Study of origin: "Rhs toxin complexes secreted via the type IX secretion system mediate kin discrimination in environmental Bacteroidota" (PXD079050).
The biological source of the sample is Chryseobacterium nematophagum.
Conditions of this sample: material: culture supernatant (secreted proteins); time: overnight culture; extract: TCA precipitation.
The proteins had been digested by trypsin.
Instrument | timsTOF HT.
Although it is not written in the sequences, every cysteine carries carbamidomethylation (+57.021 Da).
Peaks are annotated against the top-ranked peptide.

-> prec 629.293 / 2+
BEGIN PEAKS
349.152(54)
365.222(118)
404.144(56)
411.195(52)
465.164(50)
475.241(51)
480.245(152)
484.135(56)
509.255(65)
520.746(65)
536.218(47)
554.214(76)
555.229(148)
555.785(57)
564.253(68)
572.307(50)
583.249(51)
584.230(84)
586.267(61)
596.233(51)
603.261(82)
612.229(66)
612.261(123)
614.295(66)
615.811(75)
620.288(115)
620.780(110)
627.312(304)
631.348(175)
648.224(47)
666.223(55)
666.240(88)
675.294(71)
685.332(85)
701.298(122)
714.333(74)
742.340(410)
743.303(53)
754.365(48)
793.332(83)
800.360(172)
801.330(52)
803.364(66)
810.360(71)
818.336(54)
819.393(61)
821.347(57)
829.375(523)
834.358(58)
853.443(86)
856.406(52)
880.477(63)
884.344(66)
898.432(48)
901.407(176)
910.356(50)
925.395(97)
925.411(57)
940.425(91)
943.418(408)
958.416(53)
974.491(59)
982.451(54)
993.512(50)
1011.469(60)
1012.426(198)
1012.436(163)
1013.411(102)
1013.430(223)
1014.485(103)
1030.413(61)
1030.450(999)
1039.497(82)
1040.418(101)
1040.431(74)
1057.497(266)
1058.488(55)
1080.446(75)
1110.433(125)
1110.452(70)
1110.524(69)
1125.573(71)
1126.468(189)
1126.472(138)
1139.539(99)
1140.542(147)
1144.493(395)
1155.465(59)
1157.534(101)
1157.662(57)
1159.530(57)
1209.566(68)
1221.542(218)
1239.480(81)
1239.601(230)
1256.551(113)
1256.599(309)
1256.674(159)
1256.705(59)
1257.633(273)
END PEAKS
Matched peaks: 365.222 y3; 480.245 y4; 627.312 y5; 742.340 y6; 829.375 y7; 943.418 y8; 1030.450 y9; 1144.493 y10; 1040.431 b9; 925.411 y8-H2O; 1012.436 y9-H2O; 1013.430 y9-NH3; 1126.472 y10-H2O; 411.195 b4-H2O; 620.288 precursor-H2O^2+; 620.780 precursor-NH3^2+; 404.144 int. SNSD; 465.164 int. SDFD
Best match: LNSNSDFDFAK
Posterior probability: 99%
Chemical formula: C55H80N14O20
Calculated mass: 1256.5673 Da
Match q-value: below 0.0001
Protein match: DUF255 domain-containing protein (D1632_07470, A0A3M7L9K7)
Protein's organism: Chryseobacterium nematophagum
Precursor neutral mass: 1256.571 Da
Residues the ladder does not order: A10-K11